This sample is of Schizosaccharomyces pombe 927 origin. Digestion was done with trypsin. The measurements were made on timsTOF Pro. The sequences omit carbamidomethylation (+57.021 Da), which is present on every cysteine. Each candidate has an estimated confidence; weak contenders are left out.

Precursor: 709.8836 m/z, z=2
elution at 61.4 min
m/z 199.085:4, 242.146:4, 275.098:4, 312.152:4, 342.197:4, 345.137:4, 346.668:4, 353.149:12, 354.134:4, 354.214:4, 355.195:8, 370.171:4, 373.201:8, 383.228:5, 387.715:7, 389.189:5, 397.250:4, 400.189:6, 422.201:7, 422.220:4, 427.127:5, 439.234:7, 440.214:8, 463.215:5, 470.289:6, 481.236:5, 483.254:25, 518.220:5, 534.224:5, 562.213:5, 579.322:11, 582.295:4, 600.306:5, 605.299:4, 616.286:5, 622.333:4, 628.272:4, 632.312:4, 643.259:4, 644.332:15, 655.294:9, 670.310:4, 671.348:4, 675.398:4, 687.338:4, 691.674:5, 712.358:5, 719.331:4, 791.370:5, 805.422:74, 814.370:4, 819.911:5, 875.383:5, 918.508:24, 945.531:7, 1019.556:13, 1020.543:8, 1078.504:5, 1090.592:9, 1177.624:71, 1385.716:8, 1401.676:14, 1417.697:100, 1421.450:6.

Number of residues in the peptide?
A total of 12 residues.

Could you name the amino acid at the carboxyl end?
R = arginine.

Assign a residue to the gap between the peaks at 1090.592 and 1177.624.
The separation is 87.032, consistent with serine (S) at residue mass 87.032.

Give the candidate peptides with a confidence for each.
IQSATLPEYQIR
Estimated probability: 99%

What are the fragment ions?
- 383.228: internal ATLP
- 483.254: b_5-18
- 579.322: y_4
- 805.422: y_6
- 918.508: y_7
- 1019.556: y_8
- 1090.592: y_9
- 1177.624: y_10